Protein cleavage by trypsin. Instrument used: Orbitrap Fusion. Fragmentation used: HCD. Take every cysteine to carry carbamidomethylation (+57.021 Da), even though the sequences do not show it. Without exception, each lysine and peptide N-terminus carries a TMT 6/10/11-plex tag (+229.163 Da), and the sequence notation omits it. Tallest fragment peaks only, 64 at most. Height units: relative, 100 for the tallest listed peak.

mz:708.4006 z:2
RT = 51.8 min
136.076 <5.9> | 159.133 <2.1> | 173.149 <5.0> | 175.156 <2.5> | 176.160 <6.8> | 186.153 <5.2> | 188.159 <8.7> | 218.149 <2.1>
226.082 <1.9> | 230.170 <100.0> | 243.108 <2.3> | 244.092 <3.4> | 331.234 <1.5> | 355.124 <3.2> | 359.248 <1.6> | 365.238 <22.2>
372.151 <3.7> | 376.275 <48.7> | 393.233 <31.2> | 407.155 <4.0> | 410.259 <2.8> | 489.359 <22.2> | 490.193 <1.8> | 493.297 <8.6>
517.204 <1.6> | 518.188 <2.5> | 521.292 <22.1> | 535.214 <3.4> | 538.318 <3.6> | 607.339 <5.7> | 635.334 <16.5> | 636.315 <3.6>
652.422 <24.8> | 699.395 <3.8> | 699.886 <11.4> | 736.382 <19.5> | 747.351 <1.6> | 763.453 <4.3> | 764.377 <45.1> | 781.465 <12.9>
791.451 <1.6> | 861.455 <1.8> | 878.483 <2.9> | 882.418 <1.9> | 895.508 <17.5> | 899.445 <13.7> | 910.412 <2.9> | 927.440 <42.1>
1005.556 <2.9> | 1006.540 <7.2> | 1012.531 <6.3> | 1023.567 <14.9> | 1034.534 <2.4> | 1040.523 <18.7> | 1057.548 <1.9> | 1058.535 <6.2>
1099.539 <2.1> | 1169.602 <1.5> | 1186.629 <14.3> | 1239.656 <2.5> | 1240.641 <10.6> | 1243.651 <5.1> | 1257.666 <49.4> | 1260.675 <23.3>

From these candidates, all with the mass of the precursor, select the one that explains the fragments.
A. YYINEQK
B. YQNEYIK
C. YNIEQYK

Candidate B. b and y ions with a match: 4 for A, 12 for B and 4 for C.

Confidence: 99%
Annotation: 136.076 Imm-Y, 226.082 internal NE-H2O, 230.170 tag ion, 243.108 internal QN, 244.092 internal NE, 359.248 y1-NH3, 365.238 a1, 372.151 internal QNE, 376.275 y1, 393.233 b1, 407.155 internal NEY, 489.359 y2, 493.297 a2, 521.292 b2, 535.214 internal QNEY, 607.339 a3, 635.334 b3, 652.422 y3, 699.395 precursor-H2O 2+, 699.886 precursor-NH3 2+, 736.382 a4, 747.351 b4-NH3, 763.453 y4-H2O, 764.377 b4, 781.465 y4, 878.483 y5-NH3, 895.508 y5, 899.445 a5, 910.412 b5-NH3, 927.440 b5, 1005.556 y6-H2O, 1006.540 y6-NH3, 1012.531 a6, 1023.567 y6, 1040.523 b6